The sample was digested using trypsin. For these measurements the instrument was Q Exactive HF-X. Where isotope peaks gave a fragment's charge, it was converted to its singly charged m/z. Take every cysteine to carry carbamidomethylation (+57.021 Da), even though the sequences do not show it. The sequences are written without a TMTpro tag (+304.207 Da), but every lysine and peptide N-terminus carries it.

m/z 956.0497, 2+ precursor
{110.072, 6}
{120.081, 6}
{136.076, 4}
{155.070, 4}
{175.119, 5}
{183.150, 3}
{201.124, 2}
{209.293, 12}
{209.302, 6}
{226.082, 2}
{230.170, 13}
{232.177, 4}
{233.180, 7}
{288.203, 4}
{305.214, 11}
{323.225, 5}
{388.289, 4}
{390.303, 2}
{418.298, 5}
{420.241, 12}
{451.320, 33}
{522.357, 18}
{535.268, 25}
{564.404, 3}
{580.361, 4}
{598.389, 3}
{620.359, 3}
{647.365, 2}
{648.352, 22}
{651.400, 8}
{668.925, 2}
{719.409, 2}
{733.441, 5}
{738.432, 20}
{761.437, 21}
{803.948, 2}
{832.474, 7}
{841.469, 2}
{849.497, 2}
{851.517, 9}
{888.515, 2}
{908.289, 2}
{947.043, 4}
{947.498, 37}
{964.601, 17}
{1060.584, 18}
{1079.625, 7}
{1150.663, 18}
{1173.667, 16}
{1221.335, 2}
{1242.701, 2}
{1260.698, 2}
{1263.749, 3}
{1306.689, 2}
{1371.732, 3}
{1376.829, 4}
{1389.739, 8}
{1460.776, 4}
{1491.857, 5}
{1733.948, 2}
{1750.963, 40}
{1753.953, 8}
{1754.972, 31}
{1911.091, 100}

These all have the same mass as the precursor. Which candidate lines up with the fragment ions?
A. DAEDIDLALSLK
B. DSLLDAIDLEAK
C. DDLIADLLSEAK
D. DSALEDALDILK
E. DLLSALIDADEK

Selected: C, DDLIADLLSEAK. Series b and y, matched ions: 5 for A, 10 for B, 22 for C, 5 for D and 6 for E.

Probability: 99%
Assignments: 1911.09 -> precursor, 947.50 -> b6, 451.32 -> y1, 535.27 -> b2, 648.35 -> b3, 761.44 -> b4, 738.43 -> y4, 522.36 -> y2, 1150.66 -> y8, 1060.58 -> b7, 964.60 -> y6, 1173.67 -> b8, 420.24 -> b1, 305.21 -> intact tag, 851.52 -> y5, 651.40 -> y3, 1389.74 -> b10, 1079.63 -> y7, 832.47 -> b5, 733.44 -> a4, 1491.86 -> y11, 947.04 -> precursor-H2O²⁺, 1376.83 -> y10, 1460.78 -> b11, 1263.75 -> y9, 1371.73 -> b10-H2O, 620.36 -> a3, 1260.70 -> b9, 1242.70 -> b9-H2O, 201.12 -> LS internal